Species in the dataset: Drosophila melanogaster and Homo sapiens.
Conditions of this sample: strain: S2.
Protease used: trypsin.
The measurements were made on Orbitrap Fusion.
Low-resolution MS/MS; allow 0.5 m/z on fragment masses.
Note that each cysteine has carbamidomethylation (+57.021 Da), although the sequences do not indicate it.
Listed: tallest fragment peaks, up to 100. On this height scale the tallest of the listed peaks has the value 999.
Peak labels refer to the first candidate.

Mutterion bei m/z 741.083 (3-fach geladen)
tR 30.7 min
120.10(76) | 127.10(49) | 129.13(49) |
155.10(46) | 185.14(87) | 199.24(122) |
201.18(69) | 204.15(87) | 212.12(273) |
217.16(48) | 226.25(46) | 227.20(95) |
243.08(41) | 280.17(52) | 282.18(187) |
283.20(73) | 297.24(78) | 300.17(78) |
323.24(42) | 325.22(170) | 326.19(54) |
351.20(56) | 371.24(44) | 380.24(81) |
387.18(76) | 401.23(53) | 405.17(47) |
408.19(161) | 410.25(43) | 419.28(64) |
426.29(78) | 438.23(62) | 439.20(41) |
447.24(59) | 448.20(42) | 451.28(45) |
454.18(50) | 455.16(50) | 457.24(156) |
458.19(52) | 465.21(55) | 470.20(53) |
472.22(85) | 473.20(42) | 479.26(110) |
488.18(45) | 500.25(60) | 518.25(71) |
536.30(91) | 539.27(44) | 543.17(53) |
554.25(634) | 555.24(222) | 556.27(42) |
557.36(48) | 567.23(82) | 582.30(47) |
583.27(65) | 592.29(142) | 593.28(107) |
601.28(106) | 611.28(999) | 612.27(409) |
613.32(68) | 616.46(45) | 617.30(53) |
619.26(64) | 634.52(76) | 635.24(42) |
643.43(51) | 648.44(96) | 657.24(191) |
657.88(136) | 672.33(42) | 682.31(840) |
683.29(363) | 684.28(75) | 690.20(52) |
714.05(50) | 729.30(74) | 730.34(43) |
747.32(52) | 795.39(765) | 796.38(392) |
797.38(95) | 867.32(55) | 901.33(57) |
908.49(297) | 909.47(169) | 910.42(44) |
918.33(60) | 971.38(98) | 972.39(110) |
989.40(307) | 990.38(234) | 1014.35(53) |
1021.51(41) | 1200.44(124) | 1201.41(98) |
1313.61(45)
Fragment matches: y2 204.15 | y5 457.24 | y6 554.25 | y7 611.28 | y8 682.31 | y9 795.39 | y10 908.49 | y11 1021.51 | b2 201.18 | b3 300.17 | b4 447.24 | b5 518.25 | b6 619.26 | b7 747.32 | b9 918.33 | b10 989.40 | b12 1200.44 | b13 1313.61 | b13 2+ 657.24 | y6-H2O 536.30 | b3-H2O 282.18 | b5-H2O 500.25 | b9-NH3 901.33 | b10-H2O 971.38 | b10-NH3 972.39 | b13-H2O 2+ 648.44 | b6-H2O or b12 2+ 601.28 | F immonium 120.10 | y5 isotope 458.19 | y6 isotope 555.24 | y7 isotope 612.27 | y8 isotope 683.29 | y9 isotope 796.38 | y10 isotope 909.47 | b10 isotope 990.38 | b12 isotope 1201.41
Rank 1: LSVFATQGNAPNIIIAGPPGVGK
Conf.: 99%
PTMs: none
Calculated monoisotopic mass: 2220.2267 Da
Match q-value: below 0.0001
From protein: Replication factor C subunit 2 (RfC4, P53034)
Location: 40-62
Organism: Drosophila melanogaster
Precursor neutral mass: 2220.227 Da
Residues the ladder does not order: L1-S2, G8-N9, P11-N12, P19-V21, G22-K23